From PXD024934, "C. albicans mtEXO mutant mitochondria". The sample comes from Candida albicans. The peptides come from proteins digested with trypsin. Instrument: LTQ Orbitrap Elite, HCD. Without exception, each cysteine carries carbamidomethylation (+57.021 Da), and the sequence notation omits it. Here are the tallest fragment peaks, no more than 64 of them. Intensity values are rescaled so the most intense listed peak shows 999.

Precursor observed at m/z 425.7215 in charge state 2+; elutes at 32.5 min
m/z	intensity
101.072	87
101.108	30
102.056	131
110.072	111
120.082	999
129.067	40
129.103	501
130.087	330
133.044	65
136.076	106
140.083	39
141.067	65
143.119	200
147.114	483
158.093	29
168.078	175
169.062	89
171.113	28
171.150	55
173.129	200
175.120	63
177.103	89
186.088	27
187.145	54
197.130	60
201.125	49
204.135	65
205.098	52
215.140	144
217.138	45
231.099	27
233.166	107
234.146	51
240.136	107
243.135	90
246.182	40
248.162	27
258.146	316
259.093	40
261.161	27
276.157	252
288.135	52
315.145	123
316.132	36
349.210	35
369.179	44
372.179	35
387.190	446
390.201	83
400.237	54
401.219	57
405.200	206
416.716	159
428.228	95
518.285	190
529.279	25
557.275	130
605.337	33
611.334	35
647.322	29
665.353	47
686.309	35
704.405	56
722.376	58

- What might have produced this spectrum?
  QGFIEEK
Assignment confidence: very high, 99%

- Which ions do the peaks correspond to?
  101.072 (a1), 101.108 (immonium K), 102.056 (immonium E), 120.082 (immonium F), 129.103 (y1-H2O), 130.087 (y1-NH3), 147.114 (y1), 158.093 (a2), 168.078 (b2-H2O), 169.062 (b2-NH3), 177.103 (internal GF-CO), 186.088 (b2), 205.098 (internal GF), 215.140 (internal IE-CO), 231.099 (internal EE-CO), 233.166 (internal FI-CO), 243.135 (internal IE), 258.146 (y2-H2O), 259.093 (internal EE), 261.161 (internal FI), 276.157 (y2), 315.145 (b3-H2O), 316.132 (b3-NH3), 372.179 (internal IEE), 387.190 (y3-H2O), 390.201 (internal FIE), 405.200 (y3), 416.716 (precursor-H2O++), 428.228 (b4-H2O), 518.285 (y4), 557.275 (b5-H2O), 665.353 (y5), 722.376 (y6)